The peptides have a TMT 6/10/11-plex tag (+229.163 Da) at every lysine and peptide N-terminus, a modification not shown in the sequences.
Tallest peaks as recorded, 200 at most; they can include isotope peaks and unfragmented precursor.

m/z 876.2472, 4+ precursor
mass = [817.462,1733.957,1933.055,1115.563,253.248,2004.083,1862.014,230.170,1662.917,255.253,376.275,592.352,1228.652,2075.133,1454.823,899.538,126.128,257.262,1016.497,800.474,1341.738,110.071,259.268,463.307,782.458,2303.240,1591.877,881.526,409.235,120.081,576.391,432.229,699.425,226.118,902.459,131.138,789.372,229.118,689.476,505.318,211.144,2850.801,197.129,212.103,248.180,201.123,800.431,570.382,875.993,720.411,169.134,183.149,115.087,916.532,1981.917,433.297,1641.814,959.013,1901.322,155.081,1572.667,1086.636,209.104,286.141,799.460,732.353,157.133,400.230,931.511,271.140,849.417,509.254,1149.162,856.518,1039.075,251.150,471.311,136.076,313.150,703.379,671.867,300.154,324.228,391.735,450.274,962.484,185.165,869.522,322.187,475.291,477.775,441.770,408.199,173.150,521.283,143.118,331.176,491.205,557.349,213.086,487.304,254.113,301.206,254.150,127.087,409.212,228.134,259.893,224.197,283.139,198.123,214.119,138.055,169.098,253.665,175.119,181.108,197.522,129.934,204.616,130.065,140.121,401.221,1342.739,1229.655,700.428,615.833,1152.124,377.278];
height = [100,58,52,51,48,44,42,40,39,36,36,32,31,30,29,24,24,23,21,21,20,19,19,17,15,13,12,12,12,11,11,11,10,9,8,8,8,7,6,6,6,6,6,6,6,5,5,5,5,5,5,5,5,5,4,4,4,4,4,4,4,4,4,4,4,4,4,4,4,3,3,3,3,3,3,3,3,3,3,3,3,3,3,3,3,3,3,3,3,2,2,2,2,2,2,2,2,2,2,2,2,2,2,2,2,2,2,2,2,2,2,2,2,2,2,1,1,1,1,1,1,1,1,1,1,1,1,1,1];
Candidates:
1) SDWNGLNVLLLHAAQAAALDLGLVPQSEK: almost certain, 99%
Elemental formula: C152[13C]8H259N39[15N]2O46; Calculated mass: 3500.9397 Da; Explained intensity: 66%; Bonds covered: 24 of 28; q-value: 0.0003; Protein match: NADH dehydrogenase [ubiquinone] iron-sulfur protein 1, mitochondrial (KIW84_053522, A0A9D4WSZ6); Neutral mass: 3500.960 Da
Peak labels: 376.275 = y1, 505.318 = y2, 592.352 = y3, 720.411 = y4, 817.462 = y5, 409.235 = y5^2, 916.532 = y6, 1086.636 = y8, 432.229 = b2, 732.353 = b4, 789.372 = b5, 902.459 = b6, 1016.497 = b7, 1115.563 = b8, 1228.652 = b9, 1341.738 = b10, 1454.823 = b11, 1591.877 = b12, 1662.917 = b13, 1733.957 = b14, 1862.014 = b15, 931.511 = b15^2, 1933.055 = b16, 2004.083 = b17, 2075.133 = b18, 2303.240 = b20, 1152.124 = b20^2, 487.304 = y2-H2O, 703.379 = y4-NH3, 800.431 = y5-NH3, 400.230 = y5-H2O^2, 169.134 = int. VP-CO, 181.108 = int. HA-CO, 197.129 = int. VP, 198.123 = int. PQ-CO, 201.123 = int. LD-CO, 209.104 = int. HA, 214.119 = int. NV, 226.118 = int. PQ, 228.134 = int. LN, 229.118 = int. LD, 251.150 = int. LH, 271.140 = int. AAQ, 286.141 = int. DLG, 300.154 = int. ALD, 313.150 = int. PQS, 322.187 = int. LHA, 408.199 = int. HAAQ, 110.071 = immonium H, 230.170 = intact tag, 126.128 = reporter, 131.138 = reporter, 377.278 = y1 isotope, 1229.655 = b9 isotope, 1342.739 = b10 isotope

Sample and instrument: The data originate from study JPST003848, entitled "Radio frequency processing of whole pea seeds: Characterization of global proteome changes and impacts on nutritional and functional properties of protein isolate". The sample is from Lathyrus oleraceus subsp. oleraceus. The sample: material: seed protein isolate. Proteins were digested with trypsin. Instrument = Q Exactive.